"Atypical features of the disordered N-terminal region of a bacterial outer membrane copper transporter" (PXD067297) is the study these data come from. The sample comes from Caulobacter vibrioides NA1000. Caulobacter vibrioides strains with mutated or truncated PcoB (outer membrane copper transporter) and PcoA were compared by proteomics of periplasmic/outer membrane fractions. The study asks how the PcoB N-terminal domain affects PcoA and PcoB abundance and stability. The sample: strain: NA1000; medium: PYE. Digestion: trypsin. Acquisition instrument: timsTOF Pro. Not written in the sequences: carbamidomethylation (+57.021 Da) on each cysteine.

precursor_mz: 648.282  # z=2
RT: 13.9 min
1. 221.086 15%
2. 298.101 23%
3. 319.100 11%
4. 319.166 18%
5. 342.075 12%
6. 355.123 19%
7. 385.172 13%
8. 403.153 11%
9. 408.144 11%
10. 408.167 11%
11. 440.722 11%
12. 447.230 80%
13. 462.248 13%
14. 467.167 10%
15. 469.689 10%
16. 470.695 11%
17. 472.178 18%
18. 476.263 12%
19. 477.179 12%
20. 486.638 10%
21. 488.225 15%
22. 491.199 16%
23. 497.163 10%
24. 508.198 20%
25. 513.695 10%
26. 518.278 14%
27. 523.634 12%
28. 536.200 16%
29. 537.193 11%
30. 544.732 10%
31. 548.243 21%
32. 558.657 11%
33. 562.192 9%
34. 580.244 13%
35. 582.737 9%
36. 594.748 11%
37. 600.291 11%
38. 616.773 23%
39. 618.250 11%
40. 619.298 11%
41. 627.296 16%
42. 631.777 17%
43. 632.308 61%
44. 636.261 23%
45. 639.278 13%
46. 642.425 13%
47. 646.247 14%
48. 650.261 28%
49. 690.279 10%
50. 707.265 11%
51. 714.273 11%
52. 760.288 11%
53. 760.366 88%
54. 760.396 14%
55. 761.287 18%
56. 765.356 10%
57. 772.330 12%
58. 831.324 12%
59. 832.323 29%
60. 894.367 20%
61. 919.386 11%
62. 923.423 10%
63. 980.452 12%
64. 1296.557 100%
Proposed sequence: EADGYQNAGASGR (confidence 0.99)
Mods: none; Chemical formula: C51H78N18O22; Protein: Vitamin B12 receptor (CCNA_01826, A0A0H3C7I0); Location: 224-236; Taxon: Caulobacter vibrioides; Neutral mass: 1294.549 Da; Order taken from the database: E1-A2, N7-A8, G9-A10, S11-R13
Annotated peaks: 298.101 -> b3-H2O+, 319.166 -> y3+, 355.123 -> b4-H2O+, 447.230 -> y5+, 508.198 -> a5+, 536.200 -> b5+, 548.243 -> y11++, 632.308 -> y7+, 639.278 -> parent-H2O++, 646.247 -> b6-H2O+, 760.288 -> b7-H2O+, 760.366 -> y8+, 831.324 -> b8-H2O+, 923.423 -> y9+, 980.452 -> y10+